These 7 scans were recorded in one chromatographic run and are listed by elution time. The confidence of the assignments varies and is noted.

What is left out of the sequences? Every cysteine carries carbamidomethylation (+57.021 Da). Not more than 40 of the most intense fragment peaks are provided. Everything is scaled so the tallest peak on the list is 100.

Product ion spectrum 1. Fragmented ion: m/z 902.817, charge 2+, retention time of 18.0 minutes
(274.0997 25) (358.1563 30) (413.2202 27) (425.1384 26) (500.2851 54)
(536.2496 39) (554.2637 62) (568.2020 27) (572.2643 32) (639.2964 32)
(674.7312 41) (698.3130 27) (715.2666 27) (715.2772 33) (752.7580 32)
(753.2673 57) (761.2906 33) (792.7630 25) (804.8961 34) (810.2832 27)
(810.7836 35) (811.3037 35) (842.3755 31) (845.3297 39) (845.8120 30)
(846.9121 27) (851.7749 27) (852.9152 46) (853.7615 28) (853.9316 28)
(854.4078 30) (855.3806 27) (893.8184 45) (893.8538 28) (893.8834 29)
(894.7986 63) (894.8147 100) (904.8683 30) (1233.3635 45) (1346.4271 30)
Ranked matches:
- NADGTICY[Phospho]DS[Phospho]THYK - uncertain
- NADGTICY[Phospho]DSTHY[Phospho]K - outside chance
- NADGTICY[Phospho]DST[Phospho]HYK - outside chance
Positional isomers that this scan does not fully resolve.
Fragment annotation under the best match: internal DGT = 274.0997, b6-H2O = 554.2637, y8-H3PO4++ = 568.2020, b6 = 572.2643, b7-NH3 = 715.2666, y5 = 715.2772, y11++ = 752.7580, y12-H3PO4++ = 761.2906, y12++ = 810.2832, y12++ 13C = 810.7836, prec-H2O++ = 893.8184, y8 = 1233.3635, y9 = 1346.4271

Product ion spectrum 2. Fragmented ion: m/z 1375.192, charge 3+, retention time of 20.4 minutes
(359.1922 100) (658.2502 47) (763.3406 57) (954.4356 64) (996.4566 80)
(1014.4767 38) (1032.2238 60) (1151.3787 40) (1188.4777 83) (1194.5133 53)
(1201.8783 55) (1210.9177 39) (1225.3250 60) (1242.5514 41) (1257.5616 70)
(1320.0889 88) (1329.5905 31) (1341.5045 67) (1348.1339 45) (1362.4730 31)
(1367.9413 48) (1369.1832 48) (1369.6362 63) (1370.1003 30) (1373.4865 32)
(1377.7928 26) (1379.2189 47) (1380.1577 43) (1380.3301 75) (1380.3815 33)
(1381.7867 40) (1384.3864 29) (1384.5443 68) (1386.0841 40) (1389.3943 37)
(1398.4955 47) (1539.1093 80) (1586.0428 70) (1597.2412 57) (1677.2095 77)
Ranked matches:
- LHS[Phospho]AEQDADDEAADDTDDTSSVTSS[Phospho]ASSTTSSQSGSGTSR - outside chance
- LHS[Phospho]AEQDADDEAADDTDDTSSVTS[Phospho]SASSTTSSQSGSGTSR - outside chance
- LHS[Phospho]AEQDADDEAADDTDDTSS[Phospho]VTSSASSTTSSQSGSGTSR - outside chance
- LHS[Phospho]AEQDADDEAADDTDDTS[Phospho]SVTSSASSTTSSQSGSGTSR - outside chance
Positional isomers that this scan does not fully resolve.
Fragment annotation under the best match: b7-H3PO4 = 763.3406, y13 = 1242.5514, y14 = 1329.5905, b12 = 1362.4730, prec-H2O+++ = 1369.1832, y31++ = 1539.1093, b30++ = 1586.0428

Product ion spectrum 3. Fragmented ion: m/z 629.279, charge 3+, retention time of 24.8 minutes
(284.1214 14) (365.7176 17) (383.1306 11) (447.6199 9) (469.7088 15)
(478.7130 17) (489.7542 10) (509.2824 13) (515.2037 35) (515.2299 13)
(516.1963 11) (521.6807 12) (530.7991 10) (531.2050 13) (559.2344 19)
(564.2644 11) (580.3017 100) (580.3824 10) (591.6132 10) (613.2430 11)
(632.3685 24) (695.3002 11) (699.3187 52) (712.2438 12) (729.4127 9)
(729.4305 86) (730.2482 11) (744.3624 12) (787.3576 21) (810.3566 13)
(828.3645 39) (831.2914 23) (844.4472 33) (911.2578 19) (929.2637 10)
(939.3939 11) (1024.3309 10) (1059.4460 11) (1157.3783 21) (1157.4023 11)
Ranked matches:
- S[Phospho]KSDS[Phospho]YTLDPDTLRK - uncertain
- S[Phospho]KS[Phospho]DSYTLDPDTLRK - outside chance
- SKS[Phospho]DS[Phospho]YTLDPDTLRK - outside chance
- S[Phospho]KSDSY[Phospho]TLDPDTLRK - outside chance
Positional isomers that this scan does not fully resolve.
Fragment annotation under the best match: b3 = 383.1306, b8++ = 521.6807, y5 = 632.3685, b7-H3PO4 = 831.2914, y7 = 844.4472, b7-H2O = 911.2578, b7 = 929.2637, b8-H2O = 1024.3309, b9 = 1157.3783

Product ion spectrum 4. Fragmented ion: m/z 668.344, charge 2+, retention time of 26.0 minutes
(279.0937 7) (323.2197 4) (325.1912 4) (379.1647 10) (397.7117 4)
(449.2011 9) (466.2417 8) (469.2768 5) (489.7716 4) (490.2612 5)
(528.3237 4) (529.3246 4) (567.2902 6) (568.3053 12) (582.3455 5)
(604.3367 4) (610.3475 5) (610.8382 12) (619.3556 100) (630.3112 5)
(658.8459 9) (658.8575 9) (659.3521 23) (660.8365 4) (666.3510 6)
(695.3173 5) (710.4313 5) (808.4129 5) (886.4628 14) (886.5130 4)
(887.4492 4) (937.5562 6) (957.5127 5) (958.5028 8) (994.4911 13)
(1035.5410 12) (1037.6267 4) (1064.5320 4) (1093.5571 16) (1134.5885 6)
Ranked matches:
- SNVGGLLS[Phospho]PQRK - probable
PTMs: phosphorylation on S8; Formula: C53H95N18O20P; Residues whose order the peaks leave open: S1-N2, G4-L6, P9-K12
Fragment annotation: y9-H3PO4++ = 469.2768, y4 = 528.3237, prec-H3PO4++ = 619.3556, y5 = 695.3173, y6-H3PO4 = 710.4313, y6 = 808.4129, y9-H3PO4 = 937.5562, y9 = 1035.5410, y10 = 1134.5885
Another precursor seems to contribute: QLVAEQVTYQR [z=2] - y3 = 466.2417, y4 = 567.2902, y5 = 666.3510, y8 = 994.4911, y9 = 1093.5571

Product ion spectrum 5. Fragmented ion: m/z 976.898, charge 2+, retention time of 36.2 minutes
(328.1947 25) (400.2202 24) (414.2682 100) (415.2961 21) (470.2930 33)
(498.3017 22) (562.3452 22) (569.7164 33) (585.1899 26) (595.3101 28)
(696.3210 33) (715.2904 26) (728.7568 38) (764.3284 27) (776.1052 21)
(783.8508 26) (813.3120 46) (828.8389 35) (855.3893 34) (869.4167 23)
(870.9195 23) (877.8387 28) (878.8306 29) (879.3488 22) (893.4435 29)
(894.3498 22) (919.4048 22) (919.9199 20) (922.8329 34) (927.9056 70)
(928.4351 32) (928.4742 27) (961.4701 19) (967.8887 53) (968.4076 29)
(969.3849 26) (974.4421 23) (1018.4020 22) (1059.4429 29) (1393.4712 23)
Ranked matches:
- VVEAVNS[Phospho]DSDS[Phospho]EFGIPK - favoured
- VVEAVNS[Phospho]DS[Phospho]DSEFGIPK - outside chance
Positional isomers that this scan does not fully resolve.
Fragment annotation under the best match: y4 = 414.2682, b5 = 498.3017, b6-NH3 = 595.3101, y14-H3PO4++ = 764.3284, y14++ = 813.3120, y15-H3PO4++ = 828.8389, y15++ = 877.8387, b8 = 894.3498, prec-H3PO4++ = 927.9056, y9-H3PO4 = 961.4701, prec-H2O++ = 967.8887, y9 = 1059.4429

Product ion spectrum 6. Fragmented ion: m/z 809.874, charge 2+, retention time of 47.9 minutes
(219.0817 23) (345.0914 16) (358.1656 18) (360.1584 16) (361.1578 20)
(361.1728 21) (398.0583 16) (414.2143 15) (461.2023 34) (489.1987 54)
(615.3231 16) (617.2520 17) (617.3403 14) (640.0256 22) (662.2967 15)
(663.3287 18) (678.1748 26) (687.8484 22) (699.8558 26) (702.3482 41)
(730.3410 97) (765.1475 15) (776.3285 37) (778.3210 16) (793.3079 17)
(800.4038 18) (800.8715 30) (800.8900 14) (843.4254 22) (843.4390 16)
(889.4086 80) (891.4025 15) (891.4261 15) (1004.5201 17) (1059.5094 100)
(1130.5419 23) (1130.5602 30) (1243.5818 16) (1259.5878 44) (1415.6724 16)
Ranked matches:
- DMLEAGILDTY[Phospho]LGK - probable
PTMs: phosphorylation on Y11; Formula: C68H112N15O26PS; Residues whose order the peaks leave open: D1-L3, A5-G6, D9-T10, Y11-K14
Fragment annotation: a2 = 219.0817, b3 = 360.1584, a4 = 461.2023, b4 = 489.1987, b6 = 617.2520, a7 = 702.3482, b7 = 730.3410, y6 = 776.3285, prec-H2O++ = 800.8715, b8 = 843.4254, y7 = 889.4086, b10 = 1059.5094, y10 = 1130.5419, y11 = 1259.5878

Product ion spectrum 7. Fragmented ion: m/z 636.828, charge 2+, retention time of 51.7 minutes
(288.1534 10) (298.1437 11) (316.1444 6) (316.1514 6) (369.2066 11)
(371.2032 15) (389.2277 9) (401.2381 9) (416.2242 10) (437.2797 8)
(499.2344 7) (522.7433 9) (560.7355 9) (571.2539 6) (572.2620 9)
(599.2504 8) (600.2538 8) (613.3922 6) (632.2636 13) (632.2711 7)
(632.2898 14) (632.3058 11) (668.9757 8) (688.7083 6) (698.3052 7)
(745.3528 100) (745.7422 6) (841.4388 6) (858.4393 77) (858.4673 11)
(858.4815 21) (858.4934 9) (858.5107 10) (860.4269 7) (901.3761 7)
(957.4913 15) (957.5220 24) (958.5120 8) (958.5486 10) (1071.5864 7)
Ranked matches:
- SDLVLLY[Phospho]ELK - probable
PTMs: phosphorylation on Y7; Formula: C56H94N11O20P; Residues whose order the peaks leave open: S1-L3, Y7-K10
Fragment annotation: a3 = 288.1534, b3-H2O = 298.1437, b3 = 316.1514, internal LLY[Phospho]E = 599.2504, y4 = 632.2711, y5 = 745.3528, y6 = 858.4393

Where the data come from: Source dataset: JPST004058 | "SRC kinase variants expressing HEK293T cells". The sample was sourced from Homo sapiens. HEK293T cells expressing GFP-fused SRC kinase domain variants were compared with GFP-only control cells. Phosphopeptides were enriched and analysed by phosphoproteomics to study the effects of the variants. Recorded for this sample: strain: HEK293T; material: cell lysate; extract: TiO2 phosphopeptide enrichment. Proteins were cut into peptides with trypsin.